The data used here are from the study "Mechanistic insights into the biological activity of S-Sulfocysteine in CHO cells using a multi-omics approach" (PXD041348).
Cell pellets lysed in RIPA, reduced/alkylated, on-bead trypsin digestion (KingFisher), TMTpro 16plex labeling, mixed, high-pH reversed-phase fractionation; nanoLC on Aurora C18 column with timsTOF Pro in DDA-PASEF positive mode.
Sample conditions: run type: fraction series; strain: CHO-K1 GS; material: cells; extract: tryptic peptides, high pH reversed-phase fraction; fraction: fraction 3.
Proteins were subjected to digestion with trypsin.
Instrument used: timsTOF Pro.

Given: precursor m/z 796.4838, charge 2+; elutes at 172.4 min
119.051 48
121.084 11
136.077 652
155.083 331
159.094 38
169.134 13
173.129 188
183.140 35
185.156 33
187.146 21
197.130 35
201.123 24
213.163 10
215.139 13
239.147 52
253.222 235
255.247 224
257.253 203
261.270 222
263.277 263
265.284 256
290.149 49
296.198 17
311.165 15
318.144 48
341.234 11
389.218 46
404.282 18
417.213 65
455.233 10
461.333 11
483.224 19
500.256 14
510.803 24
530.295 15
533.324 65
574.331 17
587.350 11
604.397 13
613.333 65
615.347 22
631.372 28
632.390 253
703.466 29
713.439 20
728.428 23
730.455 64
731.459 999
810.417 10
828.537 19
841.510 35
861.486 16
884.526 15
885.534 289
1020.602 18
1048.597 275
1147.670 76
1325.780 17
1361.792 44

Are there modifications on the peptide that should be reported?
Yep: a TMTpro tag on the N-terminus.

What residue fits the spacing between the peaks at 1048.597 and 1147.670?
For a gap of 99.073, the match is valine (V), with residue mass 99.068.

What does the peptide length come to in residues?
12 residues in total.

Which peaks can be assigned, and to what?
136.08 is imm(Y), 155.08 is int PG, 169.13 is int VP-CO, 173.13 is int TV-CO, 197.13 is int VP, 201.12 is int TV, 215.14 is int IT, 296.20 is int VVP, 318.14 is int PGY, 404.28 is b1, 417.21 is int VPGY, 530.30 is int PGYVI, 533.32 is b2, 604.40 is a3, 632.39 is b3, 703.47 is a4, 731.46 is b4, 885.53 is b6, 1020.60 is a7, 1048.60 is b7, 1147.67 is b8, 1361.79 is b10

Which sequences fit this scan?
  (tmtpro)-VEVVPGYVITVL	99%

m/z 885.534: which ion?
Peak at m/z 885.534, assigned b6: the first 6 residues (VEVVPG), charge 1+.

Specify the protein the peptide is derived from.
N-acyl-aliphatic-L-amino acid amidohydrolase (LOC100765707, A0A9J7FXR7), residues 52 to 63 (other genes whose proteins hold it: 2).

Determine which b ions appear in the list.
b1, b2, b3, b4, b6, b7, b8 and b10.